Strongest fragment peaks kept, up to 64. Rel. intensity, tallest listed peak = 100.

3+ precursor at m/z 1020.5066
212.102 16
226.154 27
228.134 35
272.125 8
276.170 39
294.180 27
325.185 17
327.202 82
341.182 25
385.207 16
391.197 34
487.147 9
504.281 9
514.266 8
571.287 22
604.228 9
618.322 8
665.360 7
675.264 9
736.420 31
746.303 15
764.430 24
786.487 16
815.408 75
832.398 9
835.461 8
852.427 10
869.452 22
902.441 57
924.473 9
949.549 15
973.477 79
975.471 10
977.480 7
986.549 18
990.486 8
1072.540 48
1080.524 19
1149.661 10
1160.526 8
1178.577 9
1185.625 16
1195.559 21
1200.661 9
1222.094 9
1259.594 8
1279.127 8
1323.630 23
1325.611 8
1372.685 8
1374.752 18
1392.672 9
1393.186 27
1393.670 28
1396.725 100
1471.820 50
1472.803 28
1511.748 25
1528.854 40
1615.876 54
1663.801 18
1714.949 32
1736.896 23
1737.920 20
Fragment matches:
| m/z | ion |
|---|---|
| 294.180 | y2 |
| 514.266 | y4 |
| 571.287 | y5 |
| 815.408 | y7 |
| 902.441 | y8 |
| 973.477 | y9 |
| 1072.540 | y10 |
| 1185.625 | y11 |
| 1396.725 | y13 |
| 1511.748 | y14 |
| 1736.896 | y16 |
| 990.486 | y18++ |
| 1392.672 | y25++ |
| 276.170 | b2 |
| 391.197 | b3 |
| 504.281 | b4 |
| 618.322 | b5 |
| 852.427 | b7 |
| 1080.524 | b9 |
| 1195.559 | b10 |
| 1323.630 | b11 |
| 1663.801 | b14 |
| 832.398 | b14++ |
| 924.473 | y17-NH3++ |
| 212.102 | int PN |
| 226.154 | int PK |
| 228.134 | int LN |
| 325.185 | int PNL |
| 327.202 | int NLV |
| 341.182 | int PKD |
| 665.360 | int PKDPNL |
Match: FKDLNSFLDDQPKDPNLVASPFGGYFK [99%]
Modified residues: none
Calculated monoisotopic mass: 3058.5076 Da
Error: -3.2 ppm
Bonds covered: 18 of 26
From protein: [NU+] prion formation protein 1 (NEW1, Q08972)
Residues: 6-32
Taxon: Saccharomyces cerevisiae
Measured neutral mass: 3058.498 Da
Residues whose order the peaks leave open: F1-K2, S6-F7, L8-D9, P12-K13, P15-N16, P21-F22, G24-Y25, F26-K27

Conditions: In terms of species, the sample is from Saccharomyces cerevisiae. The enzyme used for digestion was trypsin. The mass spectrometer was Q Exactive.